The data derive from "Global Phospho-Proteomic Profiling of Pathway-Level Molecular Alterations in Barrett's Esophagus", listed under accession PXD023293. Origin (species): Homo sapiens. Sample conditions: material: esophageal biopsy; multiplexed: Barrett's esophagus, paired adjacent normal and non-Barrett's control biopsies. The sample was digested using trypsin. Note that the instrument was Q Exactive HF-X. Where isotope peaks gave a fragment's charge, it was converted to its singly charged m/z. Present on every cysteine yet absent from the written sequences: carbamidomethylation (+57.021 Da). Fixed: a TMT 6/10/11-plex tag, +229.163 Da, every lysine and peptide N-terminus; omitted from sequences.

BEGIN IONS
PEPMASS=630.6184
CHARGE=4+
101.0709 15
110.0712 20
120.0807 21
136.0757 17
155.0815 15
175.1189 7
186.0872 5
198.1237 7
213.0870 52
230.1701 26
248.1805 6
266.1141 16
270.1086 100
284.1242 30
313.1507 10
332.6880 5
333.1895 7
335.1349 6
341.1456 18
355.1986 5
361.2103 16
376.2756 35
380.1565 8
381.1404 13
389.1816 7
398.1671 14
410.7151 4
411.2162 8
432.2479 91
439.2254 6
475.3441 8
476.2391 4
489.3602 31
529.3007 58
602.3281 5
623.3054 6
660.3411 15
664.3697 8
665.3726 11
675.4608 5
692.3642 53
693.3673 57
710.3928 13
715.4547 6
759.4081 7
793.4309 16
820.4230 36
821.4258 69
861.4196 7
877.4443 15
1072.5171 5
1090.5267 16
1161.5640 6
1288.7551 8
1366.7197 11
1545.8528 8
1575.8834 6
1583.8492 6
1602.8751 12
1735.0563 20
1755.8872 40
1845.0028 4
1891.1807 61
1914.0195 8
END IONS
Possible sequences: {"N(deam)LSDVATKQEGLESVLK": "80%", "another sequence or form": "20%"}
Neutral mass: 2518.444 Da
Labelled peaks: imm Q (101.0709), tag ion (230.1701), y1 (376.2756), y2 (489.3602), b4 (660.3411), y4 (675.4608), b5 (759.4081), b11-17(2+) (793.4309), b8 (1288.7551), b10 (1545.8528), b11 (1602.8751), b13 (1845.0028), b14-18 (1914.0195)